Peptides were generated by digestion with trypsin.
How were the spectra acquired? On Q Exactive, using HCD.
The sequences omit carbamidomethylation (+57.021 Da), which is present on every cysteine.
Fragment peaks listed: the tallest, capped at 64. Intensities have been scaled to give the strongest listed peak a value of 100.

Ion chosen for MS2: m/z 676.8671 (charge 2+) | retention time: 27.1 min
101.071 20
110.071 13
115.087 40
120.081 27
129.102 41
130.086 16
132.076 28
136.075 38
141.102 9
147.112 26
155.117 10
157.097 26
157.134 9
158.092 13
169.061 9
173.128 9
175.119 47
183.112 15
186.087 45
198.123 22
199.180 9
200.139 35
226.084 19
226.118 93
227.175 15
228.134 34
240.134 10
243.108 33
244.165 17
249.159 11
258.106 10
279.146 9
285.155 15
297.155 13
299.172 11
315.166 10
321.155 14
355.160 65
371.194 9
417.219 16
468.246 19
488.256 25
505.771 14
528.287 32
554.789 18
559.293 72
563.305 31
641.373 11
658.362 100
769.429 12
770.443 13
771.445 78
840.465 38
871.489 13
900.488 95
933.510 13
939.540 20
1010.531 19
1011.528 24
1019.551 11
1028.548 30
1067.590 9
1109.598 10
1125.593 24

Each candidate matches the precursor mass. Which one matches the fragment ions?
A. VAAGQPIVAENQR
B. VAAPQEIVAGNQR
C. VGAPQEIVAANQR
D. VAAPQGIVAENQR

Candidate C: VGAPQEIVAANQR. b and y ion matches: 3 for A, 2 for B, 12 for C and 2 for D.

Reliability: 99%
Assignments:
* 101.071 = Q immonium
* 129.102 = a2
* 157.097 = b2
* 158.092 = y1-NH3
* 175.119 = y1
* 186.087 = int. AN
* 198.123 = int. PQ-CO
* 200.139 = a3
* 226.118 = int. PQ
* 228.134 = b3
* 243.108 = int. NQ
* 258.106 = int. QE
* 297.155 = int. APQ
* 355.160 = int. PQE
* 371.194 = int. QEI
* 417.219 = y3
* 468.246 = int. PQEI
* 488.256 = y4
* 505.771 = y9-H2O^2
* 554.789 = y10-NH3^2
* 559.293 = y5
* 563.305 = y10^2
* 658.362 = y6
* 771.445 = y7
* 900.488 = y8
* 1010.531 = y9-H2O
* 1011.528 = y9-NH3
* 1028.548 = y9
* 1125.593 = y10